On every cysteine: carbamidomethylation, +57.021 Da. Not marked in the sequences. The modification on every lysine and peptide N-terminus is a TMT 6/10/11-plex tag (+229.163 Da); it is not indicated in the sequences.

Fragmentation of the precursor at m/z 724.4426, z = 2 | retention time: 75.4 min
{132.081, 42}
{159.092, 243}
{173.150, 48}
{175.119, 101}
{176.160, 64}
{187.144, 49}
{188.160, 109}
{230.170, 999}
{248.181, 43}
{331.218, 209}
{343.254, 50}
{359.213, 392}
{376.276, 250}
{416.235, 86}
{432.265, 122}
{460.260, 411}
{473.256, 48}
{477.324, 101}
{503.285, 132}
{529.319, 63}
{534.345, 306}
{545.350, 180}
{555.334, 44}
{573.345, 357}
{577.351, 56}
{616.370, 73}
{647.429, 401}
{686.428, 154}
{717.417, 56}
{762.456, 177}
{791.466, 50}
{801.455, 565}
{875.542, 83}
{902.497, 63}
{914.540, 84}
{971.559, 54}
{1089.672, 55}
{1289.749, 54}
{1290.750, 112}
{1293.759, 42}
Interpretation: ETLIDLGTK
Certainty: almost certain, 99%
Runners-up: nothing close
Modifications: only the fixed ones
Precursor mass error: +0.5 ppm
Share of listed intensity explained: 73%
Cleavages seen: 8 of 8
From protein: Carbamoyl-phosphate synthase [ammonia], mitochondrial (Cps1, Q8C196)
Protein positions: 604-612
Observed mass: 1446.871 Da
Residues whose order the peaks leave open: none
Fragment ions:
y1: 376.276
y2: 477.324
y3: 534.345
y4: 647.429
y5: 762.456
y6: 875.542
y8: 1089.672
b1: 359.213
b2: 460.260
b3: 573.345
b4: 686.428
b5: 801.455
b6: 914.540
b7: 971.559
b3-H2O: 555.334
a1: 331.218
a2: 432.265
cleaved tag: 230.170

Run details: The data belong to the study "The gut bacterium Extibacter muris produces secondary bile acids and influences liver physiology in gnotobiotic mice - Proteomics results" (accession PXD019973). The sample is from Mus musculus. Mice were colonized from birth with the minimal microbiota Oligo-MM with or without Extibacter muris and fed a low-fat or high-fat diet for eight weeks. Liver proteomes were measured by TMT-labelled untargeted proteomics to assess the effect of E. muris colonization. Experimental condition: material: liver. The protein sample was treated with trypsin for digestion. The instrument was Q Exactive HF.